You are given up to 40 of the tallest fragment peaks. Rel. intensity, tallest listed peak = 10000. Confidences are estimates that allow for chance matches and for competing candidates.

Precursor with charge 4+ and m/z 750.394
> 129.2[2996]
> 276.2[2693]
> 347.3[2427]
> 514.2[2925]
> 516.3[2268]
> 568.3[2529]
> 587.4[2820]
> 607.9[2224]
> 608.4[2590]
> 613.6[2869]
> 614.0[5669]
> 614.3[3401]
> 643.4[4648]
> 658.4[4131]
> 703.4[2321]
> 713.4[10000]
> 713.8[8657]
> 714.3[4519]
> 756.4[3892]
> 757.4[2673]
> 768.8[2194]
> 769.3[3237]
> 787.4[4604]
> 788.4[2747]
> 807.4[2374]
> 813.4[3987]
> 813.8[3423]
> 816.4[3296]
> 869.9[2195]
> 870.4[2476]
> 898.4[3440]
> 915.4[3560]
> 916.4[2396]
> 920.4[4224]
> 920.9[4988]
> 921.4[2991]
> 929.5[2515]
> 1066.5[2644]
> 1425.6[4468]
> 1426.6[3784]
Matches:
- SKVEAAGIQTGAFLAEPFDHLINELAEK (confidence 0.90)
Calculated monoisotopic mass: 2997.5448 Da; Bond coverage: 11 of 27; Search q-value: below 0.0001; From protein: Allophycocyanin, beta subunit (Tery_3835, Q10XZ6); Residues: 140-167; Neutral mass: 2997.547 Da; Order not shown by the fragments: S1-G7, Q9-F13, A15-E16, P17-D19, N23-L25, E27-K28
Fragment ions: y2 276.2, y3 347.3, b6-H2O 568.3, b7 643.4, y6 703.4, y12 2+ 713.4, b8 756.4, b16 2+ 787.4, y14 2+ 813.4, y7 816.4, y15 2+ 870.4, y8 929.5, y9 1066.5, y12 1425.6, y12 M+1 1426.6

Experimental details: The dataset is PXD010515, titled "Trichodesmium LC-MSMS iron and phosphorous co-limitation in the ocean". Sample species: Trichodesmium erythraeum IMS101. Sample details: strain: IMS101. The proteins had been digested by trypsin. The mass spectrometer was Orbitrap Fusion. MS2 resolution: low (0.5 m/z tolerance).